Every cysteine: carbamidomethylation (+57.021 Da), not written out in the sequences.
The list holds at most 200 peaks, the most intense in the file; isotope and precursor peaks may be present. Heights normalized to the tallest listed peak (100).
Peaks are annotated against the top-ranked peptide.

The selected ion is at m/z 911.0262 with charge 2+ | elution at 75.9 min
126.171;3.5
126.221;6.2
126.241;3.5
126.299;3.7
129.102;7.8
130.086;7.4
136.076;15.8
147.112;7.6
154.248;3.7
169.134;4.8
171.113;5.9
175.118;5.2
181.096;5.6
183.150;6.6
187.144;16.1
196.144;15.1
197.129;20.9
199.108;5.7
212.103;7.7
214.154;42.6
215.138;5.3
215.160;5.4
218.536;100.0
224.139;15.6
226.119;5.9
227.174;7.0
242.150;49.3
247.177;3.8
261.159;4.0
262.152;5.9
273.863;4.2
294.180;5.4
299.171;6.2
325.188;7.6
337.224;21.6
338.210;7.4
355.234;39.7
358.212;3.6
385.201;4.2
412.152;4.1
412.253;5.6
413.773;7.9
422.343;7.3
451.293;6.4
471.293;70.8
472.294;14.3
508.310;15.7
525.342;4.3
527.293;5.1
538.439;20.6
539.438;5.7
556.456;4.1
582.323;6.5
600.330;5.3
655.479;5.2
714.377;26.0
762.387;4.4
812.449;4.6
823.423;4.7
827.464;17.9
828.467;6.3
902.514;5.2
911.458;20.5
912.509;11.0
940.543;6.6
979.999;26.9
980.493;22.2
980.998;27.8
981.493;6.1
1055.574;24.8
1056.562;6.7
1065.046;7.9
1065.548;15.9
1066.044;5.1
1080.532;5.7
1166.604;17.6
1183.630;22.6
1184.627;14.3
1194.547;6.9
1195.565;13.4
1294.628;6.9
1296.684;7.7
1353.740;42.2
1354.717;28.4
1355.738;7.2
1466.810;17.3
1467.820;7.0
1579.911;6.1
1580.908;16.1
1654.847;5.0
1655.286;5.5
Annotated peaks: 129.102 is y1-H2O | 130.086 is y1-NH3 | 147.112 is y1 | 171.113 is int LG | 212.103 is int PN | 214.154 is a2 | 215.160 is a2 13C | 224.139 is b2-H2O | 227.174 is int IL | 242.150 is b2 | 299.171 is int GIQ | 325.188 is int PNI | 337.224 is b3-H2O | 338.210 is b3-NH3 | 355.234 is b3 | 412.253 is int LGIQ | 451.293 is b4-NH3 | 471.293 is y4 | 472.294 is y4 13C | 508.310 is b5-NH3 | 525.342 is b5 | 582.323 is y5-H2O | 600.330 is y5 | 714.377 is y6 | 827.464 is y7 | 828.467 is y7 13C | 902.514 is prec-NH3++ | 940.543 is y8 | 1055.574 is y9 | 1166.604 is y10-NH3 | 1183.630 is y10 | 1184.627 is y10 13C | 1353.740 is y12 | 1466.810 is y13 | 1467.820 is y13 13C | 1579.911 is y14
Ranked matches:
  QILLGIQDLLNEPNIK (99%)
Chemical formula: C82H141N21O25
Mass error: -1.6 ppm
Matched intensity: 50%
Bond coverage: 12 of 15
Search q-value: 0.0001
Protein match: Dorsal interacting protein 4 (lwr, Q7KNM2)
Position in protein: 111-126
Organism: Drosophila melanogaster
Measured neutral mass: 1820.038 Da
Residues the ladder does not order: Q1-I2, P13-I15

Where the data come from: Organism: Drosophila melanogaster. enzyme=trypsin. Recorded with HCD fragmentation (instrument: Q Exactive HF).